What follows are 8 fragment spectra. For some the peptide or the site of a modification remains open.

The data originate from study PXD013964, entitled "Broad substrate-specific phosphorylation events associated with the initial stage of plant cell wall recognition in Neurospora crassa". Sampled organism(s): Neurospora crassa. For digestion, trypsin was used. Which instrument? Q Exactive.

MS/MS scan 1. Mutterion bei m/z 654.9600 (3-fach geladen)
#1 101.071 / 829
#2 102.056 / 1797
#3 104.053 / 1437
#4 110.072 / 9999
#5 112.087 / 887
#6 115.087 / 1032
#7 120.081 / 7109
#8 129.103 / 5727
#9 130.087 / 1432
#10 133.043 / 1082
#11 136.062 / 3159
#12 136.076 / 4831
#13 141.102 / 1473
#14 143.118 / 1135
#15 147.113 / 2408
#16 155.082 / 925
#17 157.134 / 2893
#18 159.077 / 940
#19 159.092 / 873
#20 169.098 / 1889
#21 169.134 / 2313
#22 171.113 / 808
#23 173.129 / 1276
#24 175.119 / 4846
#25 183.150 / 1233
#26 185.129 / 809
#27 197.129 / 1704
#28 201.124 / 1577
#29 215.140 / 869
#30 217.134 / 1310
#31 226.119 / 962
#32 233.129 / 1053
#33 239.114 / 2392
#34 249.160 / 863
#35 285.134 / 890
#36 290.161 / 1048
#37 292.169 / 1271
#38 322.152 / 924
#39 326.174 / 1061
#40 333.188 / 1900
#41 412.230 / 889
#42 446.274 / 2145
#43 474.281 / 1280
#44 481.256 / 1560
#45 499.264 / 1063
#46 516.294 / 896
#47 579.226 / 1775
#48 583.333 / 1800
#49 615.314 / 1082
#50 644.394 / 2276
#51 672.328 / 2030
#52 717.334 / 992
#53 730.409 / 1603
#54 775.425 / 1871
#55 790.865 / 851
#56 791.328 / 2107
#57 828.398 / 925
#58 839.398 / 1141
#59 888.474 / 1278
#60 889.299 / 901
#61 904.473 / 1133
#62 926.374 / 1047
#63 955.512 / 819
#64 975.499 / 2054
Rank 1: RGSS(+79.97)FC(+57.02)GGVSGTFHLGTR
Confidence in the match: 0.45
Other contenders: RGS(+79.97)SFC(+57.02)GGVSGTFHLGTR - 0.45
Source protein: mRNA stability protein (NCU02932, Q7SHH2)
Protein positions: 135-152
Assigned peaks (top candidate):
175.119 y1
333.188 y3
446.274 y4
583.333 y5
292.169 y5^2+
730.409 y6
888.474 y8
975.499 y9
889.299 b8
791.328 b8-H3PO4
499.264 TFHL internal
110.072 imm(H)
112.087 imm(R-NH3)
120.081 imm(F)
133.043 imm(C(cam))

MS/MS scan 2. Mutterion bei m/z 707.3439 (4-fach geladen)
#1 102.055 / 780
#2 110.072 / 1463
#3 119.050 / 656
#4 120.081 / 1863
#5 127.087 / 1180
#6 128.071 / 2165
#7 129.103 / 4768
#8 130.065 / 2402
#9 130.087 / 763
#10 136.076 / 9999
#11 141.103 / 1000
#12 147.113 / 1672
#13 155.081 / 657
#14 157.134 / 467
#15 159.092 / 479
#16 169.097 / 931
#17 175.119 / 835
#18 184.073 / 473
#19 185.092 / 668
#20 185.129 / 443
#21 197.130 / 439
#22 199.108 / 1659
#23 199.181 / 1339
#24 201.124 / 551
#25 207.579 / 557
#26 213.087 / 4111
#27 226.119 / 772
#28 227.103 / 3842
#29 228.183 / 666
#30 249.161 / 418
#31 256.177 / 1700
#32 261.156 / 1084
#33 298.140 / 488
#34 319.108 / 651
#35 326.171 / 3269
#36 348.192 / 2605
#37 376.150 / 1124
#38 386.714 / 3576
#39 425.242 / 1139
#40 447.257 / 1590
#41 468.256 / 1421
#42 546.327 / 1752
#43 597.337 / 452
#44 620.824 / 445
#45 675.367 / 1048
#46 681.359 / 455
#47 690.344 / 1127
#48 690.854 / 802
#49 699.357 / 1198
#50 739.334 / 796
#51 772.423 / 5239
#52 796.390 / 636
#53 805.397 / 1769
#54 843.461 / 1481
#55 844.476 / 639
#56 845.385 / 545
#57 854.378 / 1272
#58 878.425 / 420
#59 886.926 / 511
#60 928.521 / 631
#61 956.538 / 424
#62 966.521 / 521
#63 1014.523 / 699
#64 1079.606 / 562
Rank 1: RVPDKT(+79.97)WTLC(+57.02)GTPDYLAPEVVSNK
Confidence in the match: 0.40
Other contenders: RVPDKTWTLC(+57.02)GT(+79.97)PDYLAPEVVSNK - 0.35; RVPDKTWT(+79.97)LC(+57.02)GTPDYLAPEVVSNK - 0.25
Source protein: cAMP-dependent protein kinase (pkac-1, Q3Y3Z2)
Protein positions: 372-395
Assigned peaks (top candidate):
147.113 y1
261.156 y2
348.192 y3
447.257 y4
546.327 y5
675.367 y6
772.423 y7
386.714 y7^2+
843.461 y8
956.538 y9
256.177 b2
468.256 b4
854.378 b14^2+
129.103 y1-H2O
130.087 y1-NH3
120.081 b2-NH3^2+
226.119 b4-NH3^2+
966.521 b8-H3PO4
1079.606 b9-H3PO4
699.357 b12-H3PO4^2+
739.334 b12-H2O^2+
805.397 b14-H3PO4^2+
845.385 b14-H2O^2+
886.926 b15-H3PO4^2+
228.183 a2
141.103 AP-CO internal
157.134 LA-CO internal
169.097 AP internal
185.092 PD-CO internal
185.129 LA internal
197.130 VP internal
199.108 TP internal
213.087 PD internal
227.103 PE internal
298.140 APE internal
319.108 C(+57.02)GT internal
326.171 PEV internal
376.150 PDY internal
425.242 PEVV internal
102.055 imm(E)
136.076 imm(Y)
159.092 imm(W)

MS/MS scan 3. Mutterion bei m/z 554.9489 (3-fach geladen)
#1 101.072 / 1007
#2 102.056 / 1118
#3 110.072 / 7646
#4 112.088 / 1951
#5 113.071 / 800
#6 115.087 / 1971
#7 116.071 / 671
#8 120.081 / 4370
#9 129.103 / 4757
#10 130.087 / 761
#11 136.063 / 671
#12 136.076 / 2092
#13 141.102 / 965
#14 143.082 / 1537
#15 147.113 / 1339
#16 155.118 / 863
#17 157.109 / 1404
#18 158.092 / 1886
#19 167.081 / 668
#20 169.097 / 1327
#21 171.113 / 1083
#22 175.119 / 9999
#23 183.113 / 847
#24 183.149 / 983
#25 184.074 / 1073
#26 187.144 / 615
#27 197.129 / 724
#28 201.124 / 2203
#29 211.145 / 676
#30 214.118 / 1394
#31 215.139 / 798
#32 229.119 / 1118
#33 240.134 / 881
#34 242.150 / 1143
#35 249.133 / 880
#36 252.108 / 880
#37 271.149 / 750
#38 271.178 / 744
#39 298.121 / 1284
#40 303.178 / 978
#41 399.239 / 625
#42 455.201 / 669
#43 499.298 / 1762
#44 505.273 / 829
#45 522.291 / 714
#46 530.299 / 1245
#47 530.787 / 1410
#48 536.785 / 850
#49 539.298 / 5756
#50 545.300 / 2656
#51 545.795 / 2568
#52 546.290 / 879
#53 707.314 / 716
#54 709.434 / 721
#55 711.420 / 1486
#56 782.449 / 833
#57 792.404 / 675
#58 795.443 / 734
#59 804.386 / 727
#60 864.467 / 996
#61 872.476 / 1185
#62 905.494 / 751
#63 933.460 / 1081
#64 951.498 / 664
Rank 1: RGSTKQES(+79.97)PLPNIR
Confidence in the match: 0.90
Source protein: Chromatin-remodeling ATPase INO80 (crf2-1, Q872I5)
Protein positions: 544-557
Stretches of unproven order: R1-K5, Q6-S8, P9-L10, P11-I13
Assigned peaks:
175.119 y1
499.298 y4
709.434 y6
530.299 b5
157.109 y1-H2O
158.092 y1-NH3
271.178 y2-NH3
522.291 precursor-H3PO4^3+
101.072 imm(Q)
102.056 imm(E)
112.088 imm(R-NH3)

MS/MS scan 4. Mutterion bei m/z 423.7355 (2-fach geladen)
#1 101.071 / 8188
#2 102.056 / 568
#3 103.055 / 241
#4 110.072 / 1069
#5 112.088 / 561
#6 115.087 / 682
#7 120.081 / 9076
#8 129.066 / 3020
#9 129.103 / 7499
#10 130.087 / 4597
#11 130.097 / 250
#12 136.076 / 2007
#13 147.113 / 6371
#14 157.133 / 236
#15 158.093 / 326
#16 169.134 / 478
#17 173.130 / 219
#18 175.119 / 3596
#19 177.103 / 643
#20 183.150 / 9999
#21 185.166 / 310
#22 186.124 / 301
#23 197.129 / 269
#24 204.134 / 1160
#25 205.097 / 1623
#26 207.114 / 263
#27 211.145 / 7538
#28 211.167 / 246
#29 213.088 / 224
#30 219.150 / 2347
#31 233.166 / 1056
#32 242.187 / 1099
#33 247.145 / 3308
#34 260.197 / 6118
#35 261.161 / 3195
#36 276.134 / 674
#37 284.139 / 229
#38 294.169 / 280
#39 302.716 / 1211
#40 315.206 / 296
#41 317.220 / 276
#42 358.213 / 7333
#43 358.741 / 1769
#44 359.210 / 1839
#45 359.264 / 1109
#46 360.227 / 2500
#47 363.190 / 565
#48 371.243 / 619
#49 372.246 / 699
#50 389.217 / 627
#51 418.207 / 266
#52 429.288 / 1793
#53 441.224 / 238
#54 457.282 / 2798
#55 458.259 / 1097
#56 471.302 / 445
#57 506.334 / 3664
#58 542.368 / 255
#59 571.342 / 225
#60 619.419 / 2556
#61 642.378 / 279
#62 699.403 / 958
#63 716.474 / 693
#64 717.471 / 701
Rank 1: FGAIPWR
Confidence in the match: 0.99
Source protein: Small ribosomal subunit protein bS6m (mrp17, Q7SB95)
Protein positions: 106-112
Stretches of unproven order: P5-W6
Assigned peaks:
175.119 y1
458.259 y3
571.342 y4
642.378 y5
699.403 y6
205.097 b2
276.134 b3
389.217 b4
158.093 y1-NH3
441.224 y3-NH3
177.103 a2
112.088 imm(R-NH3)
120.081 imm(F)

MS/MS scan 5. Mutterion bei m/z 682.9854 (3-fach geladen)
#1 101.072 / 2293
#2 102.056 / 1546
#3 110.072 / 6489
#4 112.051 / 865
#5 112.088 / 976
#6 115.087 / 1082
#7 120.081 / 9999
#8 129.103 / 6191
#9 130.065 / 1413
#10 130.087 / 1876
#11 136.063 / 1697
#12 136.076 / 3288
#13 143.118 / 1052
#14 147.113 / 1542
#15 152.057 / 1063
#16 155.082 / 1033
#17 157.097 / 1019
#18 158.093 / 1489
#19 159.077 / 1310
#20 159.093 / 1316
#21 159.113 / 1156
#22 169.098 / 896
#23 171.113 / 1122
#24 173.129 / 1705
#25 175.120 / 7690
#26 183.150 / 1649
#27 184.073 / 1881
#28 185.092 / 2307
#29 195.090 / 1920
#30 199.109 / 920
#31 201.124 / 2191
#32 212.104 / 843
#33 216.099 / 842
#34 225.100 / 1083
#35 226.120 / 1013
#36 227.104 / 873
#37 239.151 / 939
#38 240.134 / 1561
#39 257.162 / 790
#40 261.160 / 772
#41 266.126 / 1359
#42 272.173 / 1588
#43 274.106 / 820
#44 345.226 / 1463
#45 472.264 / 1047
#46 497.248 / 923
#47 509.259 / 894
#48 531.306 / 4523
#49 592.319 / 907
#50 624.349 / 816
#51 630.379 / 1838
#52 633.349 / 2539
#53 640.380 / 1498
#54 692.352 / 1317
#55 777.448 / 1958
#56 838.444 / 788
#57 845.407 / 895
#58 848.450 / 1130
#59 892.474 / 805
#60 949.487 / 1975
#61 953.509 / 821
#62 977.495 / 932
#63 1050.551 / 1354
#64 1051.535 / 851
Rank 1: QKT(+79.97)WGTSQTGDFVWAVR
Confidence in the match: 0.35
Other contenders: QKTWGTS(+79.97)QTGDFVWAVR - 0.30; QKTWGT(+79.97)SQTGDFVWAVR - 0.25
Source protein: Gasdermin-like protein rcd-1-1 (rcd-1-1, Q7SBA0)
Protein positions: 209-225
Assigned peaks (top candidate):
175.120 y1
345.226 y3
531.306 y4
630.379 y5
777.448 y6
892.474 y7
949.487 y8
1050.551 y9
257.162 b2
158.093 y1-NH3
239.151 b2-H2O
240.134 b2-NH3
120.081 b2-H2O^2+
101.072 a1
274.106 TGD internal
112.088 imm(R-NH3)
159.093 imm(W)

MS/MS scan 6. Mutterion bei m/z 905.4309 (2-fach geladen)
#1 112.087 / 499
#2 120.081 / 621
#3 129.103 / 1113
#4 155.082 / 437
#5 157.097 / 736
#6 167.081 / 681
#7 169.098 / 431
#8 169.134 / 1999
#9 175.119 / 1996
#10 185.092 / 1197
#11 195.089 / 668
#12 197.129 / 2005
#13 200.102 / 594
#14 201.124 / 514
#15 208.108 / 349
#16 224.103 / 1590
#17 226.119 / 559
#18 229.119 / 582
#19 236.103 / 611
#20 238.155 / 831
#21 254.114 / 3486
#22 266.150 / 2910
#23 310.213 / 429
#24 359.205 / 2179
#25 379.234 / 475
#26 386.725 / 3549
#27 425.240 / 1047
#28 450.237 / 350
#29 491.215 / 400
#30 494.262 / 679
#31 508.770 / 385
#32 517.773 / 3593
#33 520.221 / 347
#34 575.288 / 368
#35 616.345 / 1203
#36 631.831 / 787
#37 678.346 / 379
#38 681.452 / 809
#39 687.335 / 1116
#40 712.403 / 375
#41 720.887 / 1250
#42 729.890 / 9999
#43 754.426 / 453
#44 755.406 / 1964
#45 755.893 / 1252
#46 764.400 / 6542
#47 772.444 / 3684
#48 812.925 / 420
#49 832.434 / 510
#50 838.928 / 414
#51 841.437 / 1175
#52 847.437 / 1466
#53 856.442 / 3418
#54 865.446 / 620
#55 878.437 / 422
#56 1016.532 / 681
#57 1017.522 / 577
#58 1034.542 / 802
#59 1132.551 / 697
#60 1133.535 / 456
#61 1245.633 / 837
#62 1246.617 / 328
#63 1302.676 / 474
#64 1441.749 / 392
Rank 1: SPS(+79.97)PVIDFDGLSRPSR
Confidence in the match: 0.99
Source protein: GTP cyclohydrolase 1 (gch-1, P51599)
Protein positions: 97-112
Stretches of unproven order: S1-P2, P4-V5, F8-D9, G10-R13, P14-S15
Assigned peaks:
175.119 y1
359.205 y3
772.444 y7
1034.542 y9
517.773 y9^2+
575.288 y10^2+
631.831 y11^2+
729.890 y13^2+
185.092 b2
754.426 y7-H2O
1016.532 y9-H2O
1017.522 y9-NH3
508.770 y9-H2O^2+
1132.551 y10-NH3
1245.633 y11-NH3
1441.749 y13-NH3
720.887 y13-H2O^2+
764.400 y14-H3PO4^2+
812.925 y15-H3PO4^2+
167.081 b2-H2O
254.114 b3-H3PO4
450.237 b5-H3PO4
678.346 b7-H3PO4
157.097 a2
856.442 precursor-H3PO4^2+
169.134 PV-CO internal
197.129 PV internal
201.124 LS internal
229.119 ID internal
310.213 PVI internal
425.240 PVID internal
491.215 IDFD internal
687.335 PVIDFD internal
112.087 imm(R-NH3)
120.081 imm(F)

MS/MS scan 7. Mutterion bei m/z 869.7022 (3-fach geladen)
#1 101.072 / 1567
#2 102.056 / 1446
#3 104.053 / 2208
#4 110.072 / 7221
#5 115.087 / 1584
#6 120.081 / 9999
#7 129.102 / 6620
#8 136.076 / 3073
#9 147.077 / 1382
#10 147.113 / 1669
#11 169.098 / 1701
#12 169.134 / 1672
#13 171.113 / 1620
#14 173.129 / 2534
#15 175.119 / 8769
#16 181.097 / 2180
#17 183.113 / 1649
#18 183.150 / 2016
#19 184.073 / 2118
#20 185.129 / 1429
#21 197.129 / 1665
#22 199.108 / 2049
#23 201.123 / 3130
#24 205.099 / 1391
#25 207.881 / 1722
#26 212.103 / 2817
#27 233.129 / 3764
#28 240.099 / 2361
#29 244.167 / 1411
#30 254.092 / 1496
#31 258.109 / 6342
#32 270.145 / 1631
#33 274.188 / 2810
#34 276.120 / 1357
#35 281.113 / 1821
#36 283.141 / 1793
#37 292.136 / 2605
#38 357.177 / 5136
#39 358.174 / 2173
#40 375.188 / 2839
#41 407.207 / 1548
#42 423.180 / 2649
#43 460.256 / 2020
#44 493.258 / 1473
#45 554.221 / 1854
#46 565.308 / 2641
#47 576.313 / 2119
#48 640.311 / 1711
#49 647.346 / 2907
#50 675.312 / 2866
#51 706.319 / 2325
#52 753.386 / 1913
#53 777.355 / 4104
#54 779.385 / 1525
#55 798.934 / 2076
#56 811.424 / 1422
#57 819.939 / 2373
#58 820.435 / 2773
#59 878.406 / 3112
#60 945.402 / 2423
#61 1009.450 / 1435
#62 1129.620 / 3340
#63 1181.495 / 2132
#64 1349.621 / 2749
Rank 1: SSTVIPGHMMSSIGDMTAS(+79.97)TEMTR
Confidence in the match: 0.70
Other contenders: SSTVIPGHMMSSIGDMTAST(+79.97)EMTR - 0.20
Source protein: SPX domain-containing protein (NCU01540, Q7RWZ3)
Protein positions: 166-189
Assigned peaks (top candidate):
175.119 y1
407.207 y3
554.221 y9^2+
276.120 b3
375.188 b4
706.319 y6-H3PO4
777.355 y7-H3PO4
878.406 y8-H3PO4
1009.450 y9-H3PO4
1181.495 y11-H3PO4
258.109 b3-H2O
357.177 b4-H2O
147.077 a2
423.180 PGHM internal
102.056 imm(E)
104.053 imm(M)
110.072 imm(H)

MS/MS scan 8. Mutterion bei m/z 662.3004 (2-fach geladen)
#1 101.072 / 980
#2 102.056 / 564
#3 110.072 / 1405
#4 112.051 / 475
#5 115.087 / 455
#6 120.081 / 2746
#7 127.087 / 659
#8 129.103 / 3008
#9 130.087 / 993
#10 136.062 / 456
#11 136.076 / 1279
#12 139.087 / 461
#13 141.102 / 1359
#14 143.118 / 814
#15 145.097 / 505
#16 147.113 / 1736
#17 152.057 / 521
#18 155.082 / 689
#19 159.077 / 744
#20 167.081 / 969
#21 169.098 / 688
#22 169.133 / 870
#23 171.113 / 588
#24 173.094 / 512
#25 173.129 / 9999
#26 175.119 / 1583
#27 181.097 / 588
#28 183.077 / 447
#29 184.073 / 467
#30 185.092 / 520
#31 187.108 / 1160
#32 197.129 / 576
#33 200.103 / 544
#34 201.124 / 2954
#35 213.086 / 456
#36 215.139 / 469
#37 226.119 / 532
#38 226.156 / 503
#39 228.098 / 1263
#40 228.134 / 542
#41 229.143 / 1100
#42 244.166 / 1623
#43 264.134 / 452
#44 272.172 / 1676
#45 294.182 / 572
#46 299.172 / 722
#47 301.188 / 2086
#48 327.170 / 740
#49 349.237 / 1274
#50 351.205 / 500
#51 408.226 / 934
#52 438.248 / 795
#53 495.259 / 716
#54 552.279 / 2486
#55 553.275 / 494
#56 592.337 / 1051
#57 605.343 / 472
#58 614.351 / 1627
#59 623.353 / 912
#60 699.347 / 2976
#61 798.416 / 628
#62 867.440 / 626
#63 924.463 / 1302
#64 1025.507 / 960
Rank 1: SLTGS(+79.97)VFGSGGFK
Confidence in the match: 0.98
Source protein: TRAPP complex protein TRS85 (NCU05213, Q7S9C1)
Protein positions: 90-102
Stretches of unproven order: S1-L2, T3-S5
Assigned peaks:
147.113 y1
294.182 y2
351.205 y3
408.226 y4
495.259 y5
552.279 y6
699.347 y7
798.416 y8
201.124 b2
129.103 y1-H2O
130.087 y1-NH3
867.440 y9-H3PO4
924.463 y10-H3PO4
1025.507 y11-H3PO4
173.129 a2
159.077 TG internal
197.129 LT-H2O internal
215.139 LT internal
120.081 imm(F)